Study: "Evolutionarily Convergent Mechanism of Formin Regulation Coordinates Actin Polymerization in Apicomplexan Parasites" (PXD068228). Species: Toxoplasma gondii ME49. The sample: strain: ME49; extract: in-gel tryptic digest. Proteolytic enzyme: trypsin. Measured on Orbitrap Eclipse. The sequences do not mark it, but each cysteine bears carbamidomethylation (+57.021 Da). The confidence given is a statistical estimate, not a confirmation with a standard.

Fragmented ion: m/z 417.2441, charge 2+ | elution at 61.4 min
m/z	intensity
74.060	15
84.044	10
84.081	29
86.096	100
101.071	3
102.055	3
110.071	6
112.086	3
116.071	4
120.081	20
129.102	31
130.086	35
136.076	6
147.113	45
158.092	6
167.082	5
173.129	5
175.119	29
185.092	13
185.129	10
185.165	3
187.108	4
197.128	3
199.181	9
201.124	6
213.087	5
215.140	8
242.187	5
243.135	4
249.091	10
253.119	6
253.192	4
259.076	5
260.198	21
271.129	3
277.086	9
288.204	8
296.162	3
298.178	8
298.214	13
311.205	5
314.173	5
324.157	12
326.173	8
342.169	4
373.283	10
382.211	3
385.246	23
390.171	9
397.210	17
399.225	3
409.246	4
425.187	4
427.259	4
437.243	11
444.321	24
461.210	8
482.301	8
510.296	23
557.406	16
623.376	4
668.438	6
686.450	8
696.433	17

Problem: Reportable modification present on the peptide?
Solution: Yes, the peptide carries oxidation on M1.

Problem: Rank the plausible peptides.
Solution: M[+15.9949]ELALIK, 99%

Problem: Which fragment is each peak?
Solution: imm(E-H2O) (84.044); imm(K-NH3) (84.081); imm(L/I) (86.096); imm(E) (102.055); y(1)-H2O (129.102); y(1)-NH3 (130.086); y(1) (147.113); internal LA (185.129); b(2)-CH4SO (213.087); internal EL-CO (215.140); y(2)-H2O (242.187); internal EL (243.135); a(2) (249.091); b(2)-H2O (259.076); y(2) (260.198); b(2) (277.086); internal ELA-H2O (296.162); internal LAL (298.214); internal ELA (314.173); b(3)-CH4SO (326.173); y(3) (373.283); precursor-CH4SO++ (385.246); b(3) (390.171); b(4)-CH4SO (397.210); internal ELAL (427.259); y(4) (444.321); b(4) (461.210); b(5)-CH4SO (510.296); y(5) (557.406); b(6)-CH4SO (623.376); y(6)-H2O (668.438); y(6) (686.450)

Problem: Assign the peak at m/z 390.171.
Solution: The signal at m/z 390.171 corresponds to b(3), namely the first 3 residues (MEL), charge 1+.

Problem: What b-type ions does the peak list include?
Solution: b2, b3 and b4.